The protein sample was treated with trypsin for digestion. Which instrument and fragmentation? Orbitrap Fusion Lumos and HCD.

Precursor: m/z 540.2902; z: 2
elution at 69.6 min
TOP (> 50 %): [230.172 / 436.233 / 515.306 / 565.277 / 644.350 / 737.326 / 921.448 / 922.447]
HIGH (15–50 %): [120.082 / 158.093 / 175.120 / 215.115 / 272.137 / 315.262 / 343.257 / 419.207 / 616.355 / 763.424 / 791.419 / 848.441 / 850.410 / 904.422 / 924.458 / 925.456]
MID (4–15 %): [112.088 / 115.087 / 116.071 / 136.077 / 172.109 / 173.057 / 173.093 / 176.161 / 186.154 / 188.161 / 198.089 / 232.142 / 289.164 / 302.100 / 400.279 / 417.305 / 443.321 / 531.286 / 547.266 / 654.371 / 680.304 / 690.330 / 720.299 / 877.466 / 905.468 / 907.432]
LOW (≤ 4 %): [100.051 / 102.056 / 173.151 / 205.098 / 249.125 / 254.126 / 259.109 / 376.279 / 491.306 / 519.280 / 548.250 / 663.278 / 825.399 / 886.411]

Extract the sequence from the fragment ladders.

The neutral mass of the precursor (m/z 540.2902, 2+) is 1078.566 Da.

Reading the y ions from the C-terminus, with water plus a proton (19.018) as the start:
y1 175.120: +156.102 = R
y2 232.142: +57.022 = G
y3 289.164: +57.022 = G
y4 436.233: +147.069 = F
y5 565.277: +129.044 = E
y6 680.304: +115.027 = D
y7 737.326: +57.022 = G
Spacing between the final y ion and MH+: 342.25 = L/I with the terminal +229.16

b series (read from the N-terminus; start 1.007, a proton):
b1 343.257: +342.250 = L/I with the terminal +229.16
b2 400.279: +57.022 = G
b3 515.306: +115.027 = D
b4 644.350: +129.044 = E
b5 791.419: +147.069 = F
b6 848.441: +57.022 = G
b7 905.468: +57.027 = G
Step from the final b ion to the whole peptide (MH+ - H2O): 156.09 = R

The match is the peptide (+229.16)-IGDEFGGR. Its calculated mass is 1078.561 Da. Telling L from I takes more than these masses.

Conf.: 99%
Identified fragments: imm(E) (102.056), imm(R-NH3) (112.088), imm(F) (120.082), y1-NH3 (158.093), GD internal (173.057), y1 (175.120), FG internal (205.098), y2-NH3 (215.115), whole tag (230.172), y2 (232.142), y3-NH3 (272.137), y3 (289.164), GDE internal (302.100), a1 (315.262), b1 (343.257), b2 (400.279), y4-NH3 (419.207), y4 (436.233), b3 (515.306), precursor-H2O 2+ (531.286), y5-H2O (547.266), y5-NH3 (548.250), y5 (565.277), a4 (616.355), b4 (644.350), y6-NH3 (663.278), y6 (680.304), y7-NH3 (720.299), y7 (737.326), a5 (763.424), b5 (791.419), b6 (848.441), a7 (877.466), b7 (905.468)